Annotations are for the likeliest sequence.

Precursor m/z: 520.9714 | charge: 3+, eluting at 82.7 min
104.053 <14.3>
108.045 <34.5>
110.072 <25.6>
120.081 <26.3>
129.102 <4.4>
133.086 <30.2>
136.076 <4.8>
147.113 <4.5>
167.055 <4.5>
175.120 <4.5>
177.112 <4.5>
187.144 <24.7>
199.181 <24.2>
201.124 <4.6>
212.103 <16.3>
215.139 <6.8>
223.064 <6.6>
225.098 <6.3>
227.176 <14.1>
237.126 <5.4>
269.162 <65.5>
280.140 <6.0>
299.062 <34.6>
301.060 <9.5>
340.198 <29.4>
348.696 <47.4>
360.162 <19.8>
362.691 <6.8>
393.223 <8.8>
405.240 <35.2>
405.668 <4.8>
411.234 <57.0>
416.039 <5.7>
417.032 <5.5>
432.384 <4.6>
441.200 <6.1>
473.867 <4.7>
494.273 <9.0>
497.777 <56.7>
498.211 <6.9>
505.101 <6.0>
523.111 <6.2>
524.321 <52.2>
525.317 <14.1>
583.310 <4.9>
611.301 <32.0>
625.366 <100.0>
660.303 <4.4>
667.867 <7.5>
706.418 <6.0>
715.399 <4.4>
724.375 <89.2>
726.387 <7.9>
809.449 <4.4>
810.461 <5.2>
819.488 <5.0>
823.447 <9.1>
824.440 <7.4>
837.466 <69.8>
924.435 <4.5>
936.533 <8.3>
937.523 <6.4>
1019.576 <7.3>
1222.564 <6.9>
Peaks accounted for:
ion	m/z
y2	269.162
y3	340.198
y4	411.234
y5	524.321
y6	625.366
y12++	667.867
b2	227.176
b5	611.301
b6	724.375
b6++	362.691
b7	837.466
b8	936.533
b13++	715.399
y4-H2O	393.223
y7-H2O	706.418
b9-H2O	1019.576
a2	199.181
int. TL-CO	187.144
int. LS	201.124
int. TL	215.139
int. SH	225.098
int. AAH	280.140
int. LSHC[+57.0215]	498.211
H immonium	110.072
Likeliest peptide: LLSHC[+57.0215]LLVTLAAHL
Match probability: 0.99
Elemental formula: C71H121N19O18S
Monoisotopic mass: 1559.8858 Da
Intensity explained: 57%
Cleavages seen: 10 of 13
From protein: Hemoglobin subunit alpha (HBA1, P69905)
Position in protein: 101-114
Protein's organism: Homo sapiens
Peptide ends: one end was not made by the enzyme
Residues the ladder does not order: S3-C5

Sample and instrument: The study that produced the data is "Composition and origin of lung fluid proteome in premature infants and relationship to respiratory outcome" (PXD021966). Source species: Homo sapiens. Experimental condition: material: tracheal aspirate; clinical group: intubated premature infant with lung injury. Digestion enzyme: trypsin. The spectra come from Q Exactive, and fragmentation was by HCD.